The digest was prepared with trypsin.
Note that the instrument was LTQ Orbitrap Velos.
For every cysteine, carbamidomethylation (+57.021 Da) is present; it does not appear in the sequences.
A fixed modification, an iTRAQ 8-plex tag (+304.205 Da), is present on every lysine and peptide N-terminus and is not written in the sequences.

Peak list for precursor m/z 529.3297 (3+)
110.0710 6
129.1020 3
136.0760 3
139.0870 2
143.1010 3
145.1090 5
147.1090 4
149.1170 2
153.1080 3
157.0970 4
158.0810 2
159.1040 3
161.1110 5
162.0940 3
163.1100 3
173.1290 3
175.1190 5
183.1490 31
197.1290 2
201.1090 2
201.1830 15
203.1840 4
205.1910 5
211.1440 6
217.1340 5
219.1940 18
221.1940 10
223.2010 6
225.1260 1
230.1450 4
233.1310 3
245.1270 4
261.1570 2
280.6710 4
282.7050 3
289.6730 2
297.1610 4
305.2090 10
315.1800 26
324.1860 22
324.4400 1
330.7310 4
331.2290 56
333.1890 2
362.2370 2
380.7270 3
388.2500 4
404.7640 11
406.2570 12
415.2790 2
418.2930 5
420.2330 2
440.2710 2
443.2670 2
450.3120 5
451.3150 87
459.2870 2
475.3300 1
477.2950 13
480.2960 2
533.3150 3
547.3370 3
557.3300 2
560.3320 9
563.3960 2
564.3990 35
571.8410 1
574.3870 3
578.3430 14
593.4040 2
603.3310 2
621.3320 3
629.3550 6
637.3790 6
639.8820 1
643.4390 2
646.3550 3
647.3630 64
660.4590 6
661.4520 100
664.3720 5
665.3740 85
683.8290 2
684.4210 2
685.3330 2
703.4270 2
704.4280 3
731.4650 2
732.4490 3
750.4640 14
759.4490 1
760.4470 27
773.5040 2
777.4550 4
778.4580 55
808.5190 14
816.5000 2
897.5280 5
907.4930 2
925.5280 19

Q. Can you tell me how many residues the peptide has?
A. 9 residues.

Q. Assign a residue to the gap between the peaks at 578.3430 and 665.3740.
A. Observed difference: 87.0310. Matching residue: serine (S). Residue mass: 87.0320.

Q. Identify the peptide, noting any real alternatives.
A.
* TATSIFPIK, 0.99

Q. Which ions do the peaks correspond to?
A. 183.1490 [int(PI-CO)] | 211.1440 [int(PI)] | 217.1340 [int(FP-CO)] | 245.1270 [int(FP)] | 261.1570 [int(IF)] | 282.7050 [y2++] | 305.2090 [whole tag] | 331.2290 [y3++] | 404.7640 [y4++] | 406.2570 [b1] | 451.3150 [y1] | 459.2870 [b2-H2O] | 477.2950 [b2] | 560.3320 [b3-H2O] | 564.3990 [y2] | 578.3430 [b3] | 637.3790 [a4] | 643.4390 [y3-H2O] | 647.3630 [b4-H2O] | 661.4520 [y3] | 665.3740 [b4] | 750.4640 [a5] | 760.4470 [b5-H2O] | 778.4580 [b5] | 808.5190 [y4] | 897.5280 [a6] | 925.5280 [b6]